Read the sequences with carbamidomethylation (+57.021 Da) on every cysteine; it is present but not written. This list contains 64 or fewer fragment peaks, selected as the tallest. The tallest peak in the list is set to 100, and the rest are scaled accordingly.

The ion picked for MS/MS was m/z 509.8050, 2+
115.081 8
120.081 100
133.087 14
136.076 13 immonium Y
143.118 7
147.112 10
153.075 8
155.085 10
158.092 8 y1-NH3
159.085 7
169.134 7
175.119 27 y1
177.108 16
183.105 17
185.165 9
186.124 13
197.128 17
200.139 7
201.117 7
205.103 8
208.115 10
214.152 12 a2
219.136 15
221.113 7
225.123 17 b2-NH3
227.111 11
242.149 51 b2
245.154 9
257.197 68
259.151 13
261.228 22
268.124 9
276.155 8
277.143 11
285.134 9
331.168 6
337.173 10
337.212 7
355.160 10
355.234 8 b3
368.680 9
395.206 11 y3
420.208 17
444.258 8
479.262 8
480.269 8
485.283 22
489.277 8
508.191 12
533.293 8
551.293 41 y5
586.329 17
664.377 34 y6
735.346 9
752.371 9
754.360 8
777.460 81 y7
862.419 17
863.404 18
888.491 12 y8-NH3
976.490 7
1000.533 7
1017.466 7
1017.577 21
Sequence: LQLIGVGYR
Reliability: 99%
Theoretical neutral mass: 1017.5971 Da | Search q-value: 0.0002

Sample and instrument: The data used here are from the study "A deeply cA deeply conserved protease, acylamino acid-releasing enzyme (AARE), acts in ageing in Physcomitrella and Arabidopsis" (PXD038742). Recorded for this sample: organism: Physcomitrella patens. Peptides were produced with trypsin as the protease. Acquired on Q Exactive.